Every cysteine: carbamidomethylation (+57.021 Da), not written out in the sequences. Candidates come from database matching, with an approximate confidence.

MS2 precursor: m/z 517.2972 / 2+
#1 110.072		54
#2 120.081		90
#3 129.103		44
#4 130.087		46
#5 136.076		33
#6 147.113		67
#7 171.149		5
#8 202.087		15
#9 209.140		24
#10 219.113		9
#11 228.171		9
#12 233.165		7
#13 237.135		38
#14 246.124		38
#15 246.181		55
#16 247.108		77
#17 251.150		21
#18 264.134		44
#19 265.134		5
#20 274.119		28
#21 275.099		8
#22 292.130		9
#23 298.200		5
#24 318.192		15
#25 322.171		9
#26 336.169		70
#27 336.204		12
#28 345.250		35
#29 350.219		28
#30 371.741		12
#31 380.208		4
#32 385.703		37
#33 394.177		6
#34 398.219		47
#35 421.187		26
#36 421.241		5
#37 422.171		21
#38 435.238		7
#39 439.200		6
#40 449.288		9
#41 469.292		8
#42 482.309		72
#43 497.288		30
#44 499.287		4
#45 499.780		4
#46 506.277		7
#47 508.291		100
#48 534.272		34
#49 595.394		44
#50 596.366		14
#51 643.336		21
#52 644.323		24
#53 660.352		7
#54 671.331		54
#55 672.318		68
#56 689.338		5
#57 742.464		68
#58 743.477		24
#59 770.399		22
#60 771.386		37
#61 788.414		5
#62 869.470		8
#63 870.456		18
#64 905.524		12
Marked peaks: y1+ = 147.113, y2+ = 246.181, y3+ = 345.250, y4+ = 482.309, y5+ = 595.394, y5++ = 298.200, y6+ = 742.464, y7+ = 905.524, b2+ = 292.130, b3+ = 439.200, b5+ = 689.338, b6+ = 788.414, y1-H2O+ = 129.103, y1-NH3+ = 130.087, y2-H2O+ = 228.171, b2-H2O+ = 274.119, b3-H2O+ = 421.187, b3-NH3+ = 422.171, b4-H2O+ = 534.272, b5-H2O+ = 671.331, b5-NH3+ = 672.318, b5-H2O++ = 336.169, b6-H2O+ = 770.399, b6-NH3+ = 771.386, b6-H2O++ = 385.703, b7-H2O+ = 869.470, b7-NH3+ = 870.456, b7-H2O++ = 435.238, a2+ = 264.134, prec-H2O++ = 508.291, int(HV-CO) = 209.140, int(HV) = 237.135, int(LH) = 251.150, int(HVV) = 336.204, int(LHV) = 350.219, int(FLH) = 398.219, int(LHVV) = 449.288, int(FLHV) = 497.288, imm H = 110.072, imm F = 120.081, imm Y = 136.076
Ranking:
* QYFLHVVK	99%
Mods: none; Monoisotopic mass: 1032.5757 Da; Intensity explained: 81%; Bond coverage: 7 of 7; Source protein: Vacuolar protein sorting-associated protein 4B (VPS4B, O75351); Position in protein: 39-46; Residues the ladder does not order: none

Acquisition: The sample was taken from Homo sapiens. Fragmentation by HCD.